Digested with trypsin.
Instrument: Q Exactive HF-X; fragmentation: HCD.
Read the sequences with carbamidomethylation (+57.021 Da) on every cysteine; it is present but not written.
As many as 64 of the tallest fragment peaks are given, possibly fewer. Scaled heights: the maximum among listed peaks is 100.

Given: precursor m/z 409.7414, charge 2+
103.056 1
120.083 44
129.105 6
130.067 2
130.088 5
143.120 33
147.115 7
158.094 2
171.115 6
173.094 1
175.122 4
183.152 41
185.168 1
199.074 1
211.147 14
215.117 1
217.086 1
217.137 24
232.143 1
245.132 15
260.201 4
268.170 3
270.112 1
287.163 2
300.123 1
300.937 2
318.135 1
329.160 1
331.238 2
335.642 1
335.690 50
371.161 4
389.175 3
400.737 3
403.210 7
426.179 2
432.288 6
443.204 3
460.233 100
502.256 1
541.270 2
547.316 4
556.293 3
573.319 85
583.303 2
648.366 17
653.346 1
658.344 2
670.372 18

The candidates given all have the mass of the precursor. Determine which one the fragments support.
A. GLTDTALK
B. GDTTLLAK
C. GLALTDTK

Choose A, GLTDTALK.

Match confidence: confident
Explained peaks:
m/z 147.115: y1 +K
m/z 260.201: y2 +L
m/z 331.238: y3 +A
m/z 432.288: y4 +T
m/z 547.316: y5 +D
m/z 648.366: y6 +T
m/z 171.115: b2 +GL
m/z 129.105: y1-H2O
m/z 130.088: y1-NH3
m/z 541.270: b6-H2O
m/z 143.120: a2
m/z 400.737: precursor-H2O++
Apparently also in the isolation window: FPLGGNGR (2+), giving y1 175.122, y2 232.143, b2 245.132, y4 403.210, y5 460.233, y6 573.319, y7 670.372